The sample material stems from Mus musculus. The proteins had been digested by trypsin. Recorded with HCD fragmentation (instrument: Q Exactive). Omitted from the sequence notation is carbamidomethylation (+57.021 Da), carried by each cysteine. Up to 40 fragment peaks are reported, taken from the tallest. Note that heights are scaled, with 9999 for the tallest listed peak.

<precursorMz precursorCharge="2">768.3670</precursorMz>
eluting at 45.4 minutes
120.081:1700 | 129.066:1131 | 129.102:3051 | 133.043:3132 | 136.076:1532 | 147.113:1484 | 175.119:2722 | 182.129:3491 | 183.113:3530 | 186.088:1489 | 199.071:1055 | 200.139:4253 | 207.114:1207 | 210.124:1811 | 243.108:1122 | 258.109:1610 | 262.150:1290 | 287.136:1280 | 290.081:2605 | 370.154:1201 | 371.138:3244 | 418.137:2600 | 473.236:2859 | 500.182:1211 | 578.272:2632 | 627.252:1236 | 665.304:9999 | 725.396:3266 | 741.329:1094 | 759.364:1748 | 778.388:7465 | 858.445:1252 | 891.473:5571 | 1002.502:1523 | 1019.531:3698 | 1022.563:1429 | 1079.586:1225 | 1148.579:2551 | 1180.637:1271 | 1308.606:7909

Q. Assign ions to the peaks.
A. 133.043 is imm. C(cam), 175.119 is y1+, 186.088 is internal GQ, 200.139 is a2+, 210.124 is b2-H2O+, 258.109 is internal EQ, 262.150 is y2+, 290.081 is internal CE, 370.154 is b3-H2O+, 371.138 is b3-NH3+, 418.137 is internal CEQ, 500.182 is b4-NH3+, 578.272 is y5+, 627.252 is b5-H2O+, 665.304 is y6+, 741.329 is b6-NH3+, 759.364 is prec-H2O++, 778.388 is y7+, 891.473 is y8+, 1002.502 is y9-NH3+, 1019.531 is y9+, 1148.579 is y10+, 1308.606 is y11+

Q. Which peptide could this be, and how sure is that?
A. QVCEQLISGQMSR
Reliability: almost certain, 99%

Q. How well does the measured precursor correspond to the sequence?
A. Calculated m/z: 768.3689; error: -2.4 ppm.

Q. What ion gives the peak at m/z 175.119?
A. The ion at m/z 175.119 is y1+, corresponding to the last residue (R), charge 1+.

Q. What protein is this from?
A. Collagen alpha-1(XII) chain (Col12a1, Q60847), residues 2912 to 2924.